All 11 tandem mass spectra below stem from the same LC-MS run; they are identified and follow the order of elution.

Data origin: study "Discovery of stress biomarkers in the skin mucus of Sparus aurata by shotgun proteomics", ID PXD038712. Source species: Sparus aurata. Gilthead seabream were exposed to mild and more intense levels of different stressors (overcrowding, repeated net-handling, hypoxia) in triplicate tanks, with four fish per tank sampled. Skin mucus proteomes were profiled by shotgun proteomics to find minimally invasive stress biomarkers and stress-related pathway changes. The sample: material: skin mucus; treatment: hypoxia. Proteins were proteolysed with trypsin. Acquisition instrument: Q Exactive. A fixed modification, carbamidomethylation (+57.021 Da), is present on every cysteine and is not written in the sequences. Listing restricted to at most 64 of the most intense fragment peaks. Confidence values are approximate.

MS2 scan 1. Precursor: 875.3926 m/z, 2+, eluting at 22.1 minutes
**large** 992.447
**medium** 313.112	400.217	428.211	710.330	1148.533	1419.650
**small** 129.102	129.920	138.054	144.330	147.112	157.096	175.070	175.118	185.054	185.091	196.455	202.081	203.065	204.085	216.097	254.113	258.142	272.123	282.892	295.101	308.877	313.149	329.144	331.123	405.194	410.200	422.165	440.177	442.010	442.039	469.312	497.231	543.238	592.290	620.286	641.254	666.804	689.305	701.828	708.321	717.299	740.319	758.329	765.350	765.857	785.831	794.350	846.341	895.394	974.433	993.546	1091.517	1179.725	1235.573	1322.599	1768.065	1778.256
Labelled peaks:
y9	992.45
y14	1419.65
internal-PSSGV	428.21
y14(2+)	710.33
b3-18	313.11
y11	1148.53
y9-18	974.43
y12	1235.57
b8	758.33
internal-PSSG	329.14
y7	794.35
b2-18	185.05
y1-18	129.10
y10	1091.52
y13	1322.60
y5	620.29
y15-18(2+) 13C	765.86
internal-PSS-18	254.11
y1	147.11
b2	203.07
b3	331.12
internal-PSS	272.12
y8	895.39
internal-PS	185.09
a2	175.07
y3	405.19
internal-GV	157.10
y15-18(2+)	765.35
y2-18	258.14
b8-18	740.32
internal-SQ	216.10
y6-18	689.31
internal-SQP	313.15
b7-18	641.25
Putative peptide: DSQPSSGVPTSSSQEEK (secure, 99%)

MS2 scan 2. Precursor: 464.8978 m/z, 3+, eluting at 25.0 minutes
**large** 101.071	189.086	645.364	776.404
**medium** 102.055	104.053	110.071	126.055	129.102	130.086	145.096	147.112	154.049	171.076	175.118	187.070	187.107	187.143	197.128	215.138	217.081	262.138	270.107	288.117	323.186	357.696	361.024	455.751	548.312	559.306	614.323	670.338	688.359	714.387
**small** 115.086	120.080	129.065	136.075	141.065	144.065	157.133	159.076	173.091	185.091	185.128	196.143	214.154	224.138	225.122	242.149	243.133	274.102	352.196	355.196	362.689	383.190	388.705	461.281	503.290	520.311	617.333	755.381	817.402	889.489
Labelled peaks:
y6	645.36
a2	189.09
y7	776.40
b2	217.08
y1	175.12
immonium M	104.05
y6(2+)	323.19
internal-GET	288.12
internal-GET-18	270.11
immonium E	102.06
y5	548.31
y7(2+)	388.71
y8	889.49
y4	461.28
b3	274.10
Putative peptide: SEGETIMPSTGKR (secure, 99%)

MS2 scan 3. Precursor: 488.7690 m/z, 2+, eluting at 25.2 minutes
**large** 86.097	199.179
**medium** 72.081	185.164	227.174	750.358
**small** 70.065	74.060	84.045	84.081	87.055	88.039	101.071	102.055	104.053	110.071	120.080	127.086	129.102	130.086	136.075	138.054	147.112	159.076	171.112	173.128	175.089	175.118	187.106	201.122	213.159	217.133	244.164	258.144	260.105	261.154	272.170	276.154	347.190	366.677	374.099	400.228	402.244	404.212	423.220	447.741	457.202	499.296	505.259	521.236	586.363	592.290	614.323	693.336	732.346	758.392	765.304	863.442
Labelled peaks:
immonium L/I	86.10
a2	199.18
y8	750.36
b2	227.17
y1-18	129.10
immonium K-17	84.08
y9	863.44
y1	147.11
y6	592.29
y8-18	732.35
y4	404.21
immonium E-18	84.05
immonium E	102.06
y5	505.26
y7	693.34
y2	276.15
immonium T	74.06
y1-17	130.09
y2-18	258.14
y3	347.19
y8-18(2+)	366.68
y9-18(2+)	423.22
internal-GT	159.08
internal-LG	171.11
Putative peptide: LLGTSTGAEK (secure, 99%)

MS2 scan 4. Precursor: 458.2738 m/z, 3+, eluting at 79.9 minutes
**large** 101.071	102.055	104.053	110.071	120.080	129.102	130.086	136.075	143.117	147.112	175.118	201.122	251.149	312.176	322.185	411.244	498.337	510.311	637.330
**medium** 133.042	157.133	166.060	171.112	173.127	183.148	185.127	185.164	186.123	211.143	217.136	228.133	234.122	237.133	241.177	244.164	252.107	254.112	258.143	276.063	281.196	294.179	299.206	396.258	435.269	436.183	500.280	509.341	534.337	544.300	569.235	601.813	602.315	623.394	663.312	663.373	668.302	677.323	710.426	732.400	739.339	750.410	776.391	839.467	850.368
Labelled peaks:
y3	411.24
y4	510.31
y1	175.12
immonium H	110.07
b2	251.15
y2	312.18
b3	322.19
immonium E	102.06
b4	435.27
y6	710.43
b5	534.34
b7-18	732.40
b7	750.41
y7	839.47
y5	623.39
b6	663.37
Putative peptide: LHALVESLVVHR (secure, 99%)
Likely also present: GKLPIQAVCDFK (3+), giving y1 147.11, b2 186.12, y2 294.18, b3 299.21, b4 396.26, b5 509.34, y4 569.24, y5 668.30, y6 739.34

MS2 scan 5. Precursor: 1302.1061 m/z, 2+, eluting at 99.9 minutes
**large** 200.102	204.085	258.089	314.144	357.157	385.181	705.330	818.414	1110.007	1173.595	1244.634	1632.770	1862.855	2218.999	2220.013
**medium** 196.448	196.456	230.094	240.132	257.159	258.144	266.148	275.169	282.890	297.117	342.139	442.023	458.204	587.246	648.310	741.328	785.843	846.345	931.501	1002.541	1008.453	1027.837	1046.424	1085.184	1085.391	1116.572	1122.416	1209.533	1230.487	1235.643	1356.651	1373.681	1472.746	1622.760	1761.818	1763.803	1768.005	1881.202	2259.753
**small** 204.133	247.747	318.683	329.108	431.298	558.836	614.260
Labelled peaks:
y6	705.33
y20 13C	2220.01
y11	1173.60
y7	818.41
b3	314.14
y17	1862.86
b2	200.10
b4	385.18
internal-PCV	357.16
y12	1244.63
y20(2+)	1110.01
y15	1632.77
y20	2219.00
internal-PC	258.09
y13	1373.68
y14	1472.75
y2-17	258.14
b3-17	297.12
y10	1116.57
internal-PCVTE	587.25
y5	648.31
y8	931.50
y9	1002.54
b7	741.33
y16	1761.82
y13-17	1356.65
internal-PC-28	230.09
internal-PCVT	458.20
y2-18	257.16
y2	275.17
Putative peptide: AQNAPCVTECVEAGNALLGCNVQK (secure, 99%)

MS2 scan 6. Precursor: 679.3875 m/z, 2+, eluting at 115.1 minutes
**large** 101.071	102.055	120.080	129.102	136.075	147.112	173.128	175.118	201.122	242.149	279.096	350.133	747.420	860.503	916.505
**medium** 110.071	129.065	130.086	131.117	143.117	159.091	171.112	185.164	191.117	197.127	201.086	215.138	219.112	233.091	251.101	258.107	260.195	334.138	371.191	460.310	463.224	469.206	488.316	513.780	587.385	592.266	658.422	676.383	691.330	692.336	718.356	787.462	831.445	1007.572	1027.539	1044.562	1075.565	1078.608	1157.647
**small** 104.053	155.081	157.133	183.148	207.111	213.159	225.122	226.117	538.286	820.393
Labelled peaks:
a2	173.13
b2	201.12
y8	916.51
immonium E	102.06
immonium Q	101.07
y1	175.12
y9	1044.56
y7	787.46
y10	1157.65
y6	658.42
y4	488.32
y5	587.39
y9-18(2+)	513.78
internal-LQE	371.19
y9-17	1027.54
Putative peptide: TVLQEEAVSLLR (secure, 99%)

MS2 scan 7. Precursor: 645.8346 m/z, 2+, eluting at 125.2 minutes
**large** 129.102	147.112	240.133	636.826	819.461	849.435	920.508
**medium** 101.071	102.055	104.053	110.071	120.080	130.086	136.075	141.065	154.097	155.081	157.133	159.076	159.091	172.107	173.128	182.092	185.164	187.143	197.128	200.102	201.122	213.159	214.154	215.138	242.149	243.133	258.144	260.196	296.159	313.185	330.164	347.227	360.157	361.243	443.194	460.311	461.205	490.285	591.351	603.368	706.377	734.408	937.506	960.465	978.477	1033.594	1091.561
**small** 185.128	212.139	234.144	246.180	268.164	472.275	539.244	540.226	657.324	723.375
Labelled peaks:
y1	147.11
prec-18(2+)	636.83
y1-18	129.10
y7	849.44
a2	172.11
y1-17	130.09
y8	978.48
y3	361.24
b2-18	182.09
immonium E	102.06
b2	200.10
y9	1091.56
b3-17	296.16
y6	734.41
a1	101.07
y4	490.29
y5	603.37
y2	260.20
b3	313.19
internal-DML	360.16
y8-18	960.47
immonium M	104.05
b5-17	540.23
b5-18	539.24
y4-18	472.28
Putative peptide: QALEDMLETLK (secure, 99%)
Likely also present: GTVLTLDMLTVK (2+), giving b2 159.08, y2 246.18, b3 258.14, y3 347.23, y4 460.31, y5 591.35, y6 706.38, y7 819.46, y8 920.51, y9 1033.59

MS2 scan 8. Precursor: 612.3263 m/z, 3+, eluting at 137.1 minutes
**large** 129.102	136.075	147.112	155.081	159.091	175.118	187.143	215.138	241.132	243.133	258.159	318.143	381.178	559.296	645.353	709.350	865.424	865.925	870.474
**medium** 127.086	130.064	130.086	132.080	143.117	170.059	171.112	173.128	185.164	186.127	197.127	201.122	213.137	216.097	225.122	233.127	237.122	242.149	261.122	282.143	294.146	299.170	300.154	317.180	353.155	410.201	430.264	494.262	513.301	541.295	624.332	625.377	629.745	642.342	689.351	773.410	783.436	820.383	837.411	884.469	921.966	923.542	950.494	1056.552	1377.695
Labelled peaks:
a2	187.14
y6	709.35
b2	215.14
y3	381.18
y6-64	645.35
y1	147.11
y1-18	129.10
y7	837.41
y4	494.26
b6	642.34
y1-17	130.09
b2-18	197.13
y7-17	820.38
b8	884.47
y3-64	317.18
y7-64	773.41
internal-GLE	300.15
y2	294.15
y7-18(2+)	410.20
y4-64	430.26
b6-18	624.33
internal-LQG	299.17
y8	950.49
internal-GLE-18	282.14
b5	513.30
Putative peptide: TLQGLEIELQSQLSM[+15.9949]K at M+1 (probable, 90%)

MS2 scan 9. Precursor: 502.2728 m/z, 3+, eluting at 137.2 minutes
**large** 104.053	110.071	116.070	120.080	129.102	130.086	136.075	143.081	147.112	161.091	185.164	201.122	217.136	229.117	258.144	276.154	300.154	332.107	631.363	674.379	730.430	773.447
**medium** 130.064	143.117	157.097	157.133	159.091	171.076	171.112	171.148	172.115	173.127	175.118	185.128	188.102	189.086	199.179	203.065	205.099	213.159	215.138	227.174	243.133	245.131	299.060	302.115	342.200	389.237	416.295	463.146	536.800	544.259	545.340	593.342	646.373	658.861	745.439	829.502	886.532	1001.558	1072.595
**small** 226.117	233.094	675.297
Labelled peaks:
y1-18	129.10
immonium M	104.05
y5	674.38
y1	147.11
y6	773.45
a2	161.09
internal-LAD	300.15
y1-17	130.09
internal-LVE	342.20
b2	189.09
y9	1072.60
y8	1001.56
y9(2+)	536.80
y10(2+)	593.34
y3	416.30
b2-18	171.08
y4	545.34
y7	886.53
b3-18	302.12
y11(2+)	658.86
Putative peptide: STMLADLVEELRK (secure, 99%)

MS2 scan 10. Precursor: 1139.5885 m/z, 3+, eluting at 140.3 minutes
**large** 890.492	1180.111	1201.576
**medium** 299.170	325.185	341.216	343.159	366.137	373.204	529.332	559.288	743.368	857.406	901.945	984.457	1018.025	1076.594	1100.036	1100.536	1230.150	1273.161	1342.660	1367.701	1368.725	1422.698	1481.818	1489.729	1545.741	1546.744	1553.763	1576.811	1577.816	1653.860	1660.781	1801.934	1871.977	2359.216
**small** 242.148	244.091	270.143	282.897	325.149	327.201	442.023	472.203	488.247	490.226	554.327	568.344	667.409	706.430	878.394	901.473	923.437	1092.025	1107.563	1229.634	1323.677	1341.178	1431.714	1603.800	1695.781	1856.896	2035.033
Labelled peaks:
y22(2+)	1180.11
internal-VGAD	343.16
internal-PNI	325.19
y24(2+)	1273.16
y13	1368.73
b15 13C	1546.74
y22	2359.22
y19(2+)	1018.03
y18	1871.98
y16	1653.86
b15	1545.74
y5	529.33
y14	1481.82
y27-18(2+)	1422.70
y23(2+)	1229.63
y27(2+)	1431.71
y19	2035.03
internal-PTA	270.14
internal-VVGA	327.20
y10-18(2+)	554.33
internal-GAD	244.09
y25(2+)	1323.68
internal-PNIY	488.25
Putative peptide: IVVGADESTSVPNIYAFGDIGEGRPELTPTAIK (probable, 90%)

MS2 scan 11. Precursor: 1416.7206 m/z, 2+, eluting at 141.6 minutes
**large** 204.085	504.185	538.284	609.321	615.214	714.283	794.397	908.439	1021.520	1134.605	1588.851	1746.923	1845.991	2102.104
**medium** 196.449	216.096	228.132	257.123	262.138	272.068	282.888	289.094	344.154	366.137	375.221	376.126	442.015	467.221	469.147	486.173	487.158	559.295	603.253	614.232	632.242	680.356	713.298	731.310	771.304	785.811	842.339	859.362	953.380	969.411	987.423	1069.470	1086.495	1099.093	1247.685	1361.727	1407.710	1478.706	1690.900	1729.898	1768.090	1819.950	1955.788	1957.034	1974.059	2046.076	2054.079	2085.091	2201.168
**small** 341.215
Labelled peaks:
y8	908.44
y17	1746.92
b5-17	615.21
b6-17	714.28
y9	1021.52
y21	2102.10
y18	1845.99
y10	1134.61
y4	538.28
b4	504.19
y15	1588.85
y5	609.32
y7	794.40
y3	375.22
b6-18	713.30
b6	731.31
y12	1361.73
b5-18	614.23
b9	987.42
y6	680.36
y2	262.14
internal-QQ	257.12
b5	632.24
b10	1086.50
y11	1247.69
b3	376.13
b7-17	771.30
b4-17	487.16
b10-17	1069.47
b8-17	842.34
prec-18(2+)	1407.71
b8	859.36
y19-17	1957.03
y19	1974.06
internal-SQQ	344.15
internal-SQ	216.10
b2-17	272.07
internal-QV	228.13
y17-17	1729.90
y22	2201.17
b4-18	486.17
y21-17	2085.09
b2	289.09
b9-18	969.41
internal-LNL	341.22
Putative peptide: QCSQQVGAQVGTGGLNLLINNAAYLDK (secure, 99%)